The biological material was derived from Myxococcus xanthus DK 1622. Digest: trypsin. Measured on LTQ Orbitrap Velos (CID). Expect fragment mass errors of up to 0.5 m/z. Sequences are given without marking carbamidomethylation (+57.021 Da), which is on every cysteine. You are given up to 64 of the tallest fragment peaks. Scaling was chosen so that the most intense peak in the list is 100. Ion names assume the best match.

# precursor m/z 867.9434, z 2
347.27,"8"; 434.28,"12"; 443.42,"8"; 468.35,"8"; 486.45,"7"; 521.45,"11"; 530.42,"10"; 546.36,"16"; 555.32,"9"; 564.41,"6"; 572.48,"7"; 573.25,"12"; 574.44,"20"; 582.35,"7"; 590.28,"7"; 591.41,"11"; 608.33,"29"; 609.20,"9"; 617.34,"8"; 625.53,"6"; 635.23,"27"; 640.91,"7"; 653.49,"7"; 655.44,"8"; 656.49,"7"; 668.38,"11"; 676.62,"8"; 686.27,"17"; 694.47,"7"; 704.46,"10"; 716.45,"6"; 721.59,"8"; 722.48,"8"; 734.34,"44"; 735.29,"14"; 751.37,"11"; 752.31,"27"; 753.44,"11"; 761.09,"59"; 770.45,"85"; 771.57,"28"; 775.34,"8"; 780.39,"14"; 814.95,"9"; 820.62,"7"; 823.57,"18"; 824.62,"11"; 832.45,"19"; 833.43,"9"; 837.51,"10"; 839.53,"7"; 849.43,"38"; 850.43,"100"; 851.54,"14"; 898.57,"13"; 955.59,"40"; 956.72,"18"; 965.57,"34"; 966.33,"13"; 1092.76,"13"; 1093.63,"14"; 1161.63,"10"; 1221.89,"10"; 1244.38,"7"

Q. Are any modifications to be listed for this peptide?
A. Nope.

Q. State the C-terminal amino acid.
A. That is arginine (R).

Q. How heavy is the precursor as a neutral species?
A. 1733.872 Da, obtained as 2 × (m/z − 1.00728).

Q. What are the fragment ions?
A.
574.44 → y5
770.45 → y7 +PV
898.57 → y8 +Q
955.59 → y9 +G
1092.76 → y10 +H
1221.89 → y11 +E
761.09 → y14(2+) +ALD
780.39 → b7
837.51 → b8 +G
965.57 → b9 +Q
1161.63 → b11 +PV
655.44 → y6-H2O
716.45 → y13-H2O(2+)
625.53 → b6-H2O
486.45 → a5
771.57 → y7 13C
956.72 → y9 13C

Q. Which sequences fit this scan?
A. VDALDEHGQPVTVQAR, confident, 99%

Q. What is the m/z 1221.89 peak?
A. The ion observed at m/z 1221.89 is y11. It represents the last 11 residues (EHGQPVTVQAR), charge 1+.

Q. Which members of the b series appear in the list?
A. b7, b8, b9 and b11.